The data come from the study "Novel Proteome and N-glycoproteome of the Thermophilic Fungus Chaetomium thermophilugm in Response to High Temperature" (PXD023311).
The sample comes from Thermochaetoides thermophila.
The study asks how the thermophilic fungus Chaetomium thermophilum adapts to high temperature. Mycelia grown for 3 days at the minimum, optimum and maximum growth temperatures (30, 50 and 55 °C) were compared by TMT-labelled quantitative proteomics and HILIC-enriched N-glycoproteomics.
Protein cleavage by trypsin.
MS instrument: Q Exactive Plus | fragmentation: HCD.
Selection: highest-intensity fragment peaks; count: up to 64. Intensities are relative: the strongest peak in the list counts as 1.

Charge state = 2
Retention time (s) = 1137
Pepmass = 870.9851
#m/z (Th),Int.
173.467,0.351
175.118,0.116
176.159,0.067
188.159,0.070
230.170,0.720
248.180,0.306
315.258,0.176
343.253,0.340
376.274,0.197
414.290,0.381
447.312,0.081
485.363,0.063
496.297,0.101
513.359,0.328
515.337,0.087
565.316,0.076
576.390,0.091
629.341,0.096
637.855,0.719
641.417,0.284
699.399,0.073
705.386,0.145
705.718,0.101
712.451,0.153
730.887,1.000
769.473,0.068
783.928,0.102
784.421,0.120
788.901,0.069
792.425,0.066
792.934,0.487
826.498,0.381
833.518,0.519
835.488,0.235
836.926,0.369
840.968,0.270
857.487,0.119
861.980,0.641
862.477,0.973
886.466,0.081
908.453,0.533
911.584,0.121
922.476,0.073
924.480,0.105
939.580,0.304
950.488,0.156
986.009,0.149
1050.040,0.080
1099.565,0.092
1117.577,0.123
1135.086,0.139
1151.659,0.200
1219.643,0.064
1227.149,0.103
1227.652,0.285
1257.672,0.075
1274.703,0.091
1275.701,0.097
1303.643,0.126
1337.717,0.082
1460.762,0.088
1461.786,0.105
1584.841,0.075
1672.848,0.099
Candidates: unknown
Neutral mass: 1739.956 Da